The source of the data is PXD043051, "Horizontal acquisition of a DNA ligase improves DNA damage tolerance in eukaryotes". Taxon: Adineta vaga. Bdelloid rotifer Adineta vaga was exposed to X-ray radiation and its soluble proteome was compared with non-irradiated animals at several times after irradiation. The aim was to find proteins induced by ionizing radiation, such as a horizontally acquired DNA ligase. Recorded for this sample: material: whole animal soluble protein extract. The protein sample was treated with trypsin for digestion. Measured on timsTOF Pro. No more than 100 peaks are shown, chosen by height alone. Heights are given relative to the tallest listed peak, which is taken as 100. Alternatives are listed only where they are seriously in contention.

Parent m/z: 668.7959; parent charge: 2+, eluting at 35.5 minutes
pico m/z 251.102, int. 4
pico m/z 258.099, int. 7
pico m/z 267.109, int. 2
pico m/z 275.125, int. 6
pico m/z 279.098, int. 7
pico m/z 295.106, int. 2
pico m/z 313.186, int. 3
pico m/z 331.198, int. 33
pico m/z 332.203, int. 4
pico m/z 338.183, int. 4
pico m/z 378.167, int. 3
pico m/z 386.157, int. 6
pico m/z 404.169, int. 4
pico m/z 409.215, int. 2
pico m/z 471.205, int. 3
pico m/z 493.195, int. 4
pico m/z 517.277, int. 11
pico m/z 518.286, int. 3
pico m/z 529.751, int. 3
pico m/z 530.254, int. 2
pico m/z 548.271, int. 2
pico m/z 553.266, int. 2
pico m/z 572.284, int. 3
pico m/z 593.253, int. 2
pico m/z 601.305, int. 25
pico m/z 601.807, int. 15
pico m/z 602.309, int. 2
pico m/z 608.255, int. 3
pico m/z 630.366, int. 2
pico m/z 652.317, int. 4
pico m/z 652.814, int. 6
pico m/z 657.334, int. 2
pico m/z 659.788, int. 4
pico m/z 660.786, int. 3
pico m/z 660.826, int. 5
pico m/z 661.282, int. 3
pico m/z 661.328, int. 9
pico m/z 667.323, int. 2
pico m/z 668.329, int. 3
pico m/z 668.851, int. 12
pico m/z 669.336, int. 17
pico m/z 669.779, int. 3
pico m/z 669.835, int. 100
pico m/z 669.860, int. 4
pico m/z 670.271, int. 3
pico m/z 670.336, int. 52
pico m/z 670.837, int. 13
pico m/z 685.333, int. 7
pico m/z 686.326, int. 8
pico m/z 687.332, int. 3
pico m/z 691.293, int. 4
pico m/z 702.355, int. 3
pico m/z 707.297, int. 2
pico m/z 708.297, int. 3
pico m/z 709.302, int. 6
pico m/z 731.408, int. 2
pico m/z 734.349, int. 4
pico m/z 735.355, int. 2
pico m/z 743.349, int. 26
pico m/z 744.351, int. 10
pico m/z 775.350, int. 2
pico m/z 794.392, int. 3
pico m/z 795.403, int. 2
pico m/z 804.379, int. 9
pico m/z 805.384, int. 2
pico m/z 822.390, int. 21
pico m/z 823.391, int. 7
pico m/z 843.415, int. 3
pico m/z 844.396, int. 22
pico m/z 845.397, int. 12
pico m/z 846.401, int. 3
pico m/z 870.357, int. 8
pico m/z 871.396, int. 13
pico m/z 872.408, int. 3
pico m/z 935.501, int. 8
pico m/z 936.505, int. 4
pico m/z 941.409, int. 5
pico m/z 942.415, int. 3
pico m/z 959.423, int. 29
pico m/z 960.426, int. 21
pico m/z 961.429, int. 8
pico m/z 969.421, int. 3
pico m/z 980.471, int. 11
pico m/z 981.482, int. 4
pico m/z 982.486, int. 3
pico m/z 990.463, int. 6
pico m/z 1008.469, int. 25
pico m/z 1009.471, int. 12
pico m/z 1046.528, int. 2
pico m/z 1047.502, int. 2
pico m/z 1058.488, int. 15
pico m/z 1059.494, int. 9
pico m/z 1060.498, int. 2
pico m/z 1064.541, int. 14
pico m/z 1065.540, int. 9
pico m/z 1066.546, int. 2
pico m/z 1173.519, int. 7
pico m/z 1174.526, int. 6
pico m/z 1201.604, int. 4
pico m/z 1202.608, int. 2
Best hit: YDVDTGNYAYR, 99%
Modifications: none
Theoretical neutral mass: 1335.5731 Da
Mass error: +3.1 ppm
Matched intensity: 27%
Backbone bonds with an ion: 8 of 10
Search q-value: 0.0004
Measured neutral mass: 1335.577 Da
Annotated peaks:
338.18	y2
572.28	y4
686.33	y5
743.35	y6
844.40	y7
959.42	y8
1058.49	y9
529.75	y9²⁺
1173.52	y10
279.10	b2
378.17	b3
493.20	b4
941.41	y8-H2O
471.21	y8-H2O²⁺
251.10	a2
659.79	precursor-H2O²⁺
530.25	y9²⁺+i
687.33	y5+i
744.35	y6+i
845.40	y7+i
846.40	y7+2i
942.42	y8-H2O+i
960.43	y8+i
961.43	y8+2i
1059.49	y9+i
1060.50	y9+2i
1174.53	y10+i